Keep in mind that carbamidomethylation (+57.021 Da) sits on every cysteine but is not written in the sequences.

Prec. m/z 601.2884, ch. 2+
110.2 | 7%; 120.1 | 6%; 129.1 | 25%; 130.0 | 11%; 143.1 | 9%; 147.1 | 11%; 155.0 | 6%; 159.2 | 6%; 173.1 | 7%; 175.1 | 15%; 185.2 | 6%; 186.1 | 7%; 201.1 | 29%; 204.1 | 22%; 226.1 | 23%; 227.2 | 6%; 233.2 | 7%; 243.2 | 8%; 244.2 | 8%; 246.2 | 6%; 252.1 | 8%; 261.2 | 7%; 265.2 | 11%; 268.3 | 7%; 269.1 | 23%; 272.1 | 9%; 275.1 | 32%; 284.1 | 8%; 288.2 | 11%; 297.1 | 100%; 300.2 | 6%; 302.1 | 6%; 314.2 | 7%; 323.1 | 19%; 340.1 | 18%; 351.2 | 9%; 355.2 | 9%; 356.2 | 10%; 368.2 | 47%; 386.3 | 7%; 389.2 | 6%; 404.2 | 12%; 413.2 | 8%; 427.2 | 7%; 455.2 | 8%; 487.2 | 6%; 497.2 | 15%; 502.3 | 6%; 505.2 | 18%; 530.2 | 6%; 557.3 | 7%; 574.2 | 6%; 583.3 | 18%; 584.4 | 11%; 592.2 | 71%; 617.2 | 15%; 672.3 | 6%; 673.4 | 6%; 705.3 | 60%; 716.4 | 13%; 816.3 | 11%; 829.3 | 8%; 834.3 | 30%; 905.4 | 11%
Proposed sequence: (pyro)-QNAAELSTEAGK 99%
PTMs: cyclisation to pyroglutamate on the N-terminus; Calculated mass: 1200.5622 Da; Matched intensity: 50%; Bonds covered: 9 of 11; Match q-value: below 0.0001; Neutral mass: 1200.562 Da; Order taken from the database: Q1-N2, L6-S7
Peaks accounted for: 297.1 b3 | 705.3 y7 | 368.2 b4 | 275.1 y3 | 834.3 y8 | 129.1 y1-H2O | 226.1 b2 | 269.1 a3 | 204.1 y2 | 505.2 y5 | 340.1 a4 | 497.2 b5 | 404.2 y4 | 147.1 y1 | 905.4 y9 | 351.2 b4-NH3 | 186.1 y2-H2O | 574.2 y6-H2O | 487.2 y5-H2O

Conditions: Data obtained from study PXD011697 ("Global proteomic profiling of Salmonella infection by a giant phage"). Taxonomy: Salmonella phage SPN3US. Enzymatic digestion was performed using trypsin. Spectra were acquired on Orbitrap Fusion Lumos. Fragments were measured at unit resolution, so match them within 0.5 m/z.